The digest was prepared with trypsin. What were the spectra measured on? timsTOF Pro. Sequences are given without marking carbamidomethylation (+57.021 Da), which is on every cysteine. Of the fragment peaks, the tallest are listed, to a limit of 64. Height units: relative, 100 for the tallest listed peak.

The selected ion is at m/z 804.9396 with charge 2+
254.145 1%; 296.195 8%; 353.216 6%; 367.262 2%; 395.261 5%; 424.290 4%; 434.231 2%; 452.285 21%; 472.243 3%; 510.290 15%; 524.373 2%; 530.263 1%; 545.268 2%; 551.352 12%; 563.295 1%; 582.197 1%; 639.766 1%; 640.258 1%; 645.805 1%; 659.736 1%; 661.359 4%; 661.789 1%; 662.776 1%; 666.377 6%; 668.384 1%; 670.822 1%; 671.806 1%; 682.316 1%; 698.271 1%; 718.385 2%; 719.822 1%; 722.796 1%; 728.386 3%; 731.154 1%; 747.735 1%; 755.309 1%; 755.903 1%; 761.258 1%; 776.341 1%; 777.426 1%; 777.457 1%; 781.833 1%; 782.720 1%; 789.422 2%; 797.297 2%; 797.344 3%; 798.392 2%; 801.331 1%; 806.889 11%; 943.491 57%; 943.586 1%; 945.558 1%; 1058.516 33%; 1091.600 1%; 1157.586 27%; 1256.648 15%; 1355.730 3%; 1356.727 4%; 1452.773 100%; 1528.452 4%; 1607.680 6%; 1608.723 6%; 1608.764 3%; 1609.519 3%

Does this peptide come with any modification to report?
No, there is none to report.

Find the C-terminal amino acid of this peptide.
R = arginine.

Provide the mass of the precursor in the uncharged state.
It comes to 1607.865 Da, via (m/z − 1.00728) × 2.

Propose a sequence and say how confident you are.
GVPVVVDPGQVQASTR
P(correct): 0.99

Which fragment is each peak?
254.15 b3
296.20 VPV internal
353.22 b4
395.26 VPVV internal
424.29 a5
434.23 y4
452.29 b5
472.24 y9^2
510.29 PVVVD internal
545.27 y5-NH3
551.35 b6
661.36 y6
666.38 b7
718.39 y14-NH3^2
789.42 y7
943.49 y9
1058.52 y10
1157.59 y11
1256.65 y12
1355.73 y13
1356.73 y13 isotope
1452.77 y14

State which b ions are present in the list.
b3, b4, b5, b6 and b7.

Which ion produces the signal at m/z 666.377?
Ion: b7. m/z: 666.377. Corresponds to the first 7 residues (GVPVVVD), charge 1+.

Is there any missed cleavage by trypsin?
It has none.

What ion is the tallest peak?
The signal at m/z 1452.773 is annotated y14: the last 14 residues (PVVVDPGQVQASTR), charge 1+.